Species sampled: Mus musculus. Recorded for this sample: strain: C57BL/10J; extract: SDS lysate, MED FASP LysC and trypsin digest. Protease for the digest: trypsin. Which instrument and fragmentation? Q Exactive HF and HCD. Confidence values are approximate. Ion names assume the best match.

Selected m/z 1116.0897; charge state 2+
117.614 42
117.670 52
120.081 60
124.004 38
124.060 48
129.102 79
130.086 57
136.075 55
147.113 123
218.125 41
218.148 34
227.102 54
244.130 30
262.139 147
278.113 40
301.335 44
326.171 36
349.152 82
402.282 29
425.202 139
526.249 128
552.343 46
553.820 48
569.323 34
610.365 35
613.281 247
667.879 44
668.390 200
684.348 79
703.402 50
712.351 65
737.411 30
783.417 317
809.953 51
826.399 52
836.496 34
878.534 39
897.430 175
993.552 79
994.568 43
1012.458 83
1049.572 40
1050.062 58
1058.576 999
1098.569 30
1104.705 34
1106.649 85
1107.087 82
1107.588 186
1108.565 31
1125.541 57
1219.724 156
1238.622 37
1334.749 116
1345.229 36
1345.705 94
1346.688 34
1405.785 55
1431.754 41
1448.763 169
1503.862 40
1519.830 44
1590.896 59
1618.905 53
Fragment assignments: 147.113 y1 | 262.139 y2 | 425.202 y3 | 526.249 y4 | 613.281 y5 | 712.351 y6 | 826.399 y7 | 897.430 y8 | 1012.458 y9 | 1125.541 y10 | 1238.622 y11 | 1448.763 y13 | 1058.576 y19++ | 684.348 b6 | 783.417 b7 | 993.552 b9 | 553.820 b10++ | 1219.724 b11 | 610.365 b11++ | 1334.749 b12 | 667.879 b12++ | 1405.785 b13 | 703.402 b13++ | 1519.830 b14 | 1618.905 b15 | 809.953 b15++ | 129.102 y1-H2O | 130.086 y1-NH3 | 244.130 y2-H2O | 1049.572 y19-H2O++ | 1050.062 y19-NH3++ | 1590.896 a15 | 1107.087 precursor-H2O++ | 569.323 internal-PMRAI | 668.390 internal-PMRAIV | 136.075 imm Y | 1107.588 precursor-H2O++ iso1
Peptide: DPMRAIVPILLDANVSTYDK
Posterior probability: 99%
Modified residues: none
Molecular formula: C99H163N25O31S
Precursor error: -0.9 ppm
Explained intensity: 78%
Cleavages seen: 14 of 19
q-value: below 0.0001
From protein: Syntaxin-binding protein 1 (Stxbp1, O08599)
Location: 385-404